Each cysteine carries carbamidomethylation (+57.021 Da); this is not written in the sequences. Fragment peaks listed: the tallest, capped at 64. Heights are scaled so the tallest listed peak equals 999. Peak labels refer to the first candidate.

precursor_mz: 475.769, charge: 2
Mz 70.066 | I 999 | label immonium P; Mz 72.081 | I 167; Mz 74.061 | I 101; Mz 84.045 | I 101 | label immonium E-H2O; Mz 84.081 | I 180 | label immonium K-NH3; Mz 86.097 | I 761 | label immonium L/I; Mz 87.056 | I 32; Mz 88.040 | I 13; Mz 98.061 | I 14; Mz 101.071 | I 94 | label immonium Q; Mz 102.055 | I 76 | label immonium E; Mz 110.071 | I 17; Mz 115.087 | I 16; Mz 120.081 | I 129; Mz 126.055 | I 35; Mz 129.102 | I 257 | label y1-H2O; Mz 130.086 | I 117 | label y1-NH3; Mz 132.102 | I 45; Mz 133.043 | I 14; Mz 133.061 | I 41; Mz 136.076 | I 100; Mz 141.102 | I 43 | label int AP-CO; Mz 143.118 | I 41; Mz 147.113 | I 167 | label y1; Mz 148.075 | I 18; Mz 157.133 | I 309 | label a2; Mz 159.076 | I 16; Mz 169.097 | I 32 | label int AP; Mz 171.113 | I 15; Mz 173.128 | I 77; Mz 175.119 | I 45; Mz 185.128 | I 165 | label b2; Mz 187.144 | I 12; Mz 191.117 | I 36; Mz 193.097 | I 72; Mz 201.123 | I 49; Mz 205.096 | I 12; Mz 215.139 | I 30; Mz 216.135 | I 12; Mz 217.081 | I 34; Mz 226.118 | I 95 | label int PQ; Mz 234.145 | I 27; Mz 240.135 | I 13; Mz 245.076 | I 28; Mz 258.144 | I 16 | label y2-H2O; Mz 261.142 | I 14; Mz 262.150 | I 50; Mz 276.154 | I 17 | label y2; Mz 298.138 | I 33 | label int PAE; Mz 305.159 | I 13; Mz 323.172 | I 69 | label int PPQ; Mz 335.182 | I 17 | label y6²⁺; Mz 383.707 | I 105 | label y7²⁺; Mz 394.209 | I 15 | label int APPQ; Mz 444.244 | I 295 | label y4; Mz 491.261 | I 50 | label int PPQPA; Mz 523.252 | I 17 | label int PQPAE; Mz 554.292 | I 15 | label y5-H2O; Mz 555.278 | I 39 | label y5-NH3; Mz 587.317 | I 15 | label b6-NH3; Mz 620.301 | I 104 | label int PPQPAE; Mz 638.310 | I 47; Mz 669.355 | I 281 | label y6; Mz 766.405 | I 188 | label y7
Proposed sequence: LAPPQPAEK (confidence 0.98)
Modified residues: none
Molecular formula: C43H71N11O13
Monoisotopic mass: 949.5233 Da
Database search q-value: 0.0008
Organism: Danio rerio

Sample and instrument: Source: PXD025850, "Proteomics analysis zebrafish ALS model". Organism: Danio rerio. Larvae lysed, TCA/acetone precipitation, urea, DTT reduction, iodoacetamide alkylation, trypsin digestion, C18 ZipTip cleanup; Easy-nLC II nanoLC on C18 column coupled to Q Exactive, data-dependent top17, 140 min gradient. Experimental condition: material: whole larvae; time: 6 days post fertilization. Enzyme: trypsin. Data were collected on Q Exactive.